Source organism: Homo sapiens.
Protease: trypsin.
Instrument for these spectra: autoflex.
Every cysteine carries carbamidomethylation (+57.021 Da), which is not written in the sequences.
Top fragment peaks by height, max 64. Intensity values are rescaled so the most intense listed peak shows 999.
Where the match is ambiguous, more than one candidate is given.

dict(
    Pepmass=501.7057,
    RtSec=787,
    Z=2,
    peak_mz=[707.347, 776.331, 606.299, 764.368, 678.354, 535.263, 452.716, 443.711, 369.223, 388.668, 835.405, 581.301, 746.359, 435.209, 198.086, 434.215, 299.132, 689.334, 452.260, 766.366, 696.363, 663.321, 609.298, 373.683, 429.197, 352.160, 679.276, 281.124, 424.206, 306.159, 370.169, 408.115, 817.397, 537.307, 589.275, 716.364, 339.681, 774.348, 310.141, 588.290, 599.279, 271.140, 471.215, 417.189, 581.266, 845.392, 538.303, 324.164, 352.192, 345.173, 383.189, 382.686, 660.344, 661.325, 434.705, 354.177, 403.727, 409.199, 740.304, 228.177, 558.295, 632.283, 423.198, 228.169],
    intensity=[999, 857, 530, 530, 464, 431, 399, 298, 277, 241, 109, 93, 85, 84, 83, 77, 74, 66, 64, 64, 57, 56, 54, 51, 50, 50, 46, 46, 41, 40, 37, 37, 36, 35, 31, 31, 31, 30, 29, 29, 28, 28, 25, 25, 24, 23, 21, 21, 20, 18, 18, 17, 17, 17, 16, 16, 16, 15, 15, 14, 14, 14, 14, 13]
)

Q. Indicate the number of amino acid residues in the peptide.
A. It contains 9 residues.

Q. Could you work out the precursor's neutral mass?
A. 1001.397 Da, the result of (m/z minus 1.00728) times 2.

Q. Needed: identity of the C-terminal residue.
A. Residue: arginine (R).

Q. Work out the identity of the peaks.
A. [(707.347, "y6+"), (606.299, "y5+"), (764.368, "y7+"), (535.263, "y4+"), (452.716, "prec-H3PO4++"), (835.405, "y8+"), (746.359, "y7-H2O+"), (198.086, "b3-H3PO4+"), (434.215, "y3+"), (299.132, "b4-H3PO4+"), (689.334, "y6-H2O+"), (373.683, "y7-H2O++"), (306.159, "y2+"), (370.169, "b5-H3PO4+"), (817.397, "y8-H2O+"), (589.275, "y5-NH3+"), (588.290, "y5-H2O+"), (599.279, "b7-H3PO4+"), (471.215, "b6-H3PO4+"), (417.189, "y3-NH3+"), (345.173, "y6-H2O++"), (382.686, "y7++"), (354.177, "y6++"), (409.199, "y8-H2O++")]

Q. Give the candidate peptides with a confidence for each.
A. S[+79.9663]AGTATQMR
Estimated probability: 99%

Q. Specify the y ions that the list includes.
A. y2, y3, y4, y5, y6, y7 and y8.

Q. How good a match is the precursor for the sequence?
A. The expected m/z is 501.7073, making the error -3.3 ppm.

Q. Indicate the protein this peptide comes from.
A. Bcl2-associated agonist of cell death (BAD, Q92934), residues 134 to 142.

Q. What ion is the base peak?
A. The ion y6+ gives the peak at m/z 707.347; it corresponds to the last 6 residues (TATQMR), charge 1+.